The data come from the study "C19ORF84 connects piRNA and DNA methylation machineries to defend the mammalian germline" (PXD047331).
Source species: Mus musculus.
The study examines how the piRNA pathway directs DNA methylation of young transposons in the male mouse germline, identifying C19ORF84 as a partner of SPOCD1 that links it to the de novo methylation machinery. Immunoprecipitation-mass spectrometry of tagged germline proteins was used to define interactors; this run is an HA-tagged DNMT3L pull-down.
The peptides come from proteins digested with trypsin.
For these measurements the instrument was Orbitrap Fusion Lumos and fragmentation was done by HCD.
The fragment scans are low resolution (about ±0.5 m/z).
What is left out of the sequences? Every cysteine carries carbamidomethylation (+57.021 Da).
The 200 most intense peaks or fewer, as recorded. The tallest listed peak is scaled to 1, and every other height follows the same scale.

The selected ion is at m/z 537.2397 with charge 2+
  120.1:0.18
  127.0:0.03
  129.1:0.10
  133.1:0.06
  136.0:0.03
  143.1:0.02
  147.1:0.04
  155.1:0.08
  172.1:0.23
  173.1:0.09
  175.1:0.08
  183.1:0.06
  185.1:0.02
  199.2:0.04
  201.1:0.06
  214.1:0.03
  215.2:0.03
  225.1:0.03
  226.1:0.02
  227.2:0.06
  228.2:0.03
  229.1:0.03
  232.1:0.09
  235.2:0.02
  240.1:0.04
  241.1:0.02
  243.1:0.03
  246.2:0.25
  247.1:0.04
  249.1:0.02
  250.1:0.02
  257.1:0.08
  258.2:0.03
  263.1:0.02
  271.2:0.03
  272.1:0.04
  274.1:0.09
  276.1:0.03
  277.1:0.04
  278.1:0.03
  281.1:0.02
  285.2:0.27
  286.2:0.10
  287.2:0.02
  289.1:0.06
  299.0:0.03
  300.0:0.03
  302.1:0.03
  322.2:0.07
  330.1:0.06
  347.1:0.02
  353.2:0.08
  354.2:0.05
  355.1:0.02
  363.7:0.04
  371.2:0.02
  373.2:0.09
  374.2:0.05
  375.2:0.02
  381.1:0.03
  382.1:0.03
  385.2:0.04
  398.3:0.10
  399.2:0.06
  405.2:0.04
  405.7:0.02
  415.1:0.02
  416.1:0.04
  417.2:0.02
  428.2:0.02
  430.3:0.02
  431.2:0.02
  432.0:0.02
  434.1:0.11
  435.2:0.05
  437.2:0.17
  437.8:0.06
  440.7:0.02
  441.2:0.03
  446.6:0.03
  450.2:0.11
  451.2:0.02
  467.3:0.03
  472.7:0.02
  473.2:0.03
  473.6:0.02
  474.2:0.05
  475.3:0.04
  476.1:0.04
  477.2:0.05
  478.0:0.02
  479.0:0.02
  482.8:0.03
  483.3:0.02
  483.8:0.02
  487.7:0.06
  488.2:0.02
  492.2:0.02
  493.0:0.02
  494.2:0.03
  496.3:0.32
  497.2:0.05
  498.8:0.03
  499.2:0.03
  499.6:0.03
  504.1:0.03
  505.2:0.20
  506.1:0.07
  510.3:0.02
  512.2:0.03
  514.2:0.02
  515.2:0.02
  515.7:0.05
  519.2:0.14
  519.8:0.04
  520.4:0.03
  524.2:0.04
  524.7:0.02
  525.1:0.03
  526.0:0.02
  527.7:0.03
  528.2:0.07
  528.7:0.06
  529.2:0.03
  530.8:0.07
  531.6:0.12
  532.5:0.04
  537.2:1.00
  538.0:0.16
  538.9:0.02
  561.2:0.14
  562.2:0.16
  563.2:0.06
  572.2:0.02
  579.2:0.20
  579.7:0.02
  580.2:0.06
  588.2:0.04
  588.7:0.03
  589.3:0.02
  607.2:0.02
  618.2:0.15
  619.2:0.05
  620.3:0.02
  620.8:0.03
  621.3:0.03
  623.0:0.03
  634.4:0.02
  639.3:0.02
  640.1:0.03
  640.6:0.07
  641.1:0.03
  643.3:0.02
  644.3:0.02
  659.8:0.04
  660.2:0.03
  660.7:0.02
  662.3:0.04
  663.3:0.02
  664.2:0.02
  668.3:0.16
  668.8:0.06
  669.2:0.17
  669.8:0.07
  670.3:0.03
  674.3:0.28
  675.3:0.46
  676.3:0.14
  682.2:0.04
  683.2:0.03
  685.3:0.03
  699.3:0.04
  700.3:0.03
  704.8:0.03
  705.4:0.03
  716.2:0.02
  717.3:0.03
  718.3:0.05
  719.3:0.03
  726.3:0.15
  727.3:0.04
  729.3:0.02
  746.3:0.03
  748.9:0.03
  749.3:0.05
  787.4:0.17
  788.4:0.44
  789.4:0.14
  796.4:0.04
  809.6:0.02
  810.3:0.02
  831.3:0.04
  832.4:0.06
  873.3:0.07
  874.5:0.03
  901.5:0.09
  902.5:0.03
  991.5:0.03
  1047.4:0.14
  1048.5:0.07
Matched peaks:
| m/z | ion |
|---|---|
| 175.1 | y1 |
| 322.2 | y2 |
| 450.2 | y3 |
| 579.2 | y4 |
| 726.3 | y5 |
| 363.7 | y5²⁺ |
| 873.3 | y6 |
| 437.2 | y6²⁺ |
| 201.1 | b2 |
| 183.1 | b2-H2O |
| 330.1 | b3-H2O |
| 477.2 | b4-H2O |
| 528.2 | parent-H2O²⁺ |
| 120.1 | immonium F |
| 451.2 | y3 13C |
| 478.0 | b4-H2O 13C |
| 727.3 | y5 13C |
| 874.5 | y6 13C |
Best candidate: EAFM(ox)EQFR
Conf.: firm, 99%
Modified residues: oxidation on M4; Matched intensity: 12%; Bond coverage: 6 of 7; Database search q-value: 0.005; Species: Mus musculus; Observed mass: 1072.465 Da; Order taken from the database: E1-A2